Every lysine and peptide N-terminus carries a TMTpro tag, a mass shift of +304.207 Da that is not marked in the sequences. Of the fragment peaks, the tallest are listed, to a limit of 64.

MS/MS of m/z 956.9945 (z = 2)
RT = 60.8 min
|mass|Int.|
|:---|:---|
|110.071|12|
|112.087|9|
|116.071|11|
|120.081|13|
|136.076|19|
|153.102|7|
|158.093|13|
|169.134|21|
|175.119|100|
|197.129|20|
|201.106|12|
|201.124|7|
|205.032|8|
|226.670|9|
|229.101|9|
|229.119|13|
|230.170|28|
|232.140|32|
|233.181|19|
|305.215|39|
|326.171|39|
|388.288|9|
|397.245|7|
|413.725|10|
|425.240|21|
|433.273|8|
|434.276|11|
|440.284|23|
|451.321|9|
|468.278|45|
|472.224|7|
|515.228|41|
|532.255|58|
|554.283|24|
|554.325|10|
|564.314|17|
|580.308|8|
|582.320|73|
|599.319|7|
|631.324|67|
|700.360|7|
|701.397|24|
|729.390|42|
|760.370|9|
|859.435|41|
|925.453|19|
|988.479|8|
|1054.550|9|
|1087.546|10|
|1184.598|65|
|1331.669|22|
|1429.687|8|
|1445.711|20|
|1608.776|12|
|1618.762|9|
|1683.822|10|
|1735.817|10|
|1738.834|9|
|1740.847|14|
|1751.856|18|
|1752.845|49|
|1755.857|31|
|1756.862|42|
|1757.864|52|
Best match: YNFPVEVEVPMER - 99%
Elemental formula: C81[13C]7H134N18[15N]2O25S
Error: +1.0 ppm
Intensity explained: 66%
Bonds covered: 10 of 12
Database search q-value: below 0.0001
From protein: DNA-dependent protein kinase catalytic subunit (PRKDC, P78527)
Location: 1988-2000
Precursor neutral mass: 1911.974 Da
Order not fixed by the main ion series: P10-E12
Labelled peaks: [(175.119, "y(1)"), (582.320, "b(2)"), (631.324, "y(5)"), (1184.598, "y(10)"), (532.255, "y(4)"), (468.278, "b(1)"), (729.390, "b(3)"), (859.435, "y(7)"), (515.228, "y(4)-NH3"), (326.171, "internal PVE"), (305.215, "intact tag"), (701.397, "a(3)"), (554.283, "internal PVEVE"), (440.284, "a(1)"), (1331.669, "y(11)"), (425.240, "internal PVEV"), (169.134, "internal PV-CO"), (197.129, "internal PV"), (1445.711, "y(12)"), (136.076, "Imm-Y"), (564.314, "b(2)-H2O"), (120.081, "Imm-F"), (229.119, "internal VE"), (158.093, "y(1)-NH3"), (201.106, "internal PM-CO"), (554.325, "a(2)"), (1087.546, "y(9)"), (229.101, "internal PM"), (1054.550, "b(6)"), (112.087, "Imm-R-NH3"), (760.370, "y(6)"), (988.479, "y(8)"), (201.124, "internal VE-CO")]

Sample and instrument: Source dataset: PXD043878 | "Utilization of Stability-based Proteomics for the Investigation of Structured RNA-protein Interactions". Material from Homo sapiens was analysed. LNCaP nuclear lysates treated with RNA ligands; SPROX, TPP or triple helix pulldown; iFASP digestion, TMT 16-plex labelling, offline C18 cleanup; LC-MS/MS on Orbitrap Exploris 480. The sample: strain: LNCaP; material: nuclear lysate. Proteolysis: trypsin. Instrument: Orbitrap Exploris 480; fragmentation: HCD.